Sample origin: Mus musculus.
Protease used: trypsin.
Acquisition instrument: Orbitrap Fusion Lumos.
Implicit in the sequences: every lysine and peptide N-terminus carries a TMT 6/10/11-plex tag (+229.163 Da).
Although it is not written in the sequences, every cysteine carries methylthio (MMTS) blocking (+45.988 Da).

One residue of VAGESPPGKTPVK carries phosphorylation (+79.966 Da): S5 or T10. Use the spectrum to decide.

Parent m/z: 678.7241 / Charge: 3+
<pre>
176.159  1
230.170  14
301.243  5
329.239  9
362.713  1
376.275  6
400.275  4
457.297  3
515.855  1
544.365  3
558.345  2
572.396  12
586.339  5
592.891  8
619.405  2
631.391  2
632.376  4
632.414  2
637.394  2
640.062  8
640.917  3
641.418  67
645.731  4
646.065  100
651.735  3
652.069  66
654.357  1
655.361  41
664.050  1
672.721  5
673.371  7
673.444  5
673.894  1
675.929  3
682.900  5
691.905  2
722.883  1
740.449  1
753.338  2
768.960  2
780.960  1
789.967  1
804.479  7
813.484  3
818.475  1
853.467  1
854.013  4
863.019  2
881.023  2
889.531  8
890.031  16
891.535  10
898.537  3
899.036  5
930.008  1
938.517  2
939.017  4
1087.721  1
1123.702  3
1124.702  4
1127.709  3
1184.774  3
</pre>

Placement on S5 fits y7^2 at 592.891, y8^2 at 641.418 and y4 at 673.444; placement on T10 does not. The modification is placed on S5, which gives VAGES(ph)PPGKTPVK.

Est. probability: 99%
Annotated peaks: y1 at 376.275 | y3 at 572.396 | y4 at 673.444 | y5^2 at 515.855 | y6 at 1087.721 | y6^2 at 544.365 | y7 at 1184.774 | y7^2 at 592.891 | y8^2 at 641.418 | y12^2 at 853.467 | b1 at 329.239 | b2 at 400.275 | b3 at 457.297 | b4 at 586.339 | b5 at 753.338 | y8-18^2 at 632.414 | y9-98^2 at 675.929 | y10-98^2 at 740.449 | y11-98^2 at 768.960 | y12-98^2 at 804.479 | b5-98 at 655.361 | b9-98^2 at 632.376 | b10-98^2 at 682.900 | b10-18^2 at 722.883 | b12-98^2 at 780.960 | a1 at 301.243 | a4 at 558.345 | parent-98^3 at 646.065 | parent-18^3 at 672.721 | tag ion at 230.170